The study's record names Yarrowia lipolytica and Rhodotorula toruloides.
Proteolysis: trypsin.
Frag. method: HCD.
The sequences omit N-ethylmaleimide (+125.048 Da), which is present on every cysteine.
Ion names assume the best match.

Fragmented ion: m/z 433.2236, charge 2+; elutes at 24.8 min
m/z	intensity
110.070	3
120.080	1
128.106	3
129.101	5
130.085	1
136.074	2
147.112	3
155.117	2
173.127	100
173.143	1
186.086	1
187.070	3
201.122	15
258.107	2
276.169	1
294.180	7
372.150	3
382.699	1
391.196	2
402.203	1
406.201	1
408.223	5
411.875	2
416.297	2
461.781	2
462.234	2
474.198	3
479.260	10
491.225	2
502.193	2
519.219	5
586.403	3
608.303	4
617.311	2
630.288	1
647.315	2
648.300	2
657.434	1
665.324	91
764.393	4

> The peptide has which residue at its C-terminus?
That is lysine (K).

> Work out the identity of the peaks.
147.11 = y1+ +K; 294.18 = y2+ +F; 408.22 = y3+ +N; 479.26 = y4+ +A; 608.30 = y5+ +E; 665.32 = y6+ +G; 764.39 = y7+ +V; 382.70 = y7++; 201.12 = b2+ +TV; 129.10 = y1-H2O+; 130.09 = y1-NH3+; 276.17 = y2-H2O+; 391.20 = y3-NH3+; 462.23 = y4-NH3+; 647.32 = y6-H2O+; 648.30 = y6-NH3+; 173.13 = a2+; 186.09 = internal AN; 187.07 = internal GE; 258.11 = internal GEA; 372.15 = internal GEAN; 120.08 = Imm-F

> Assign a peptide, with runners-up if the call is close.
TVGEANFK (confidence 99%)

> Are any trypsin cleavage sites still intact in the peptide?
The peptide contains none.

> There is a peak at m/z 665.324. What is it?
m/z 665.324, ion y6+, the last 6 residues (GEANFK), charge 1+.

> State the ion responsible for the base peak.
What appears at m/z 173.127 is a2+, namely the first 2 residues (TV), charge 1+, minus CO.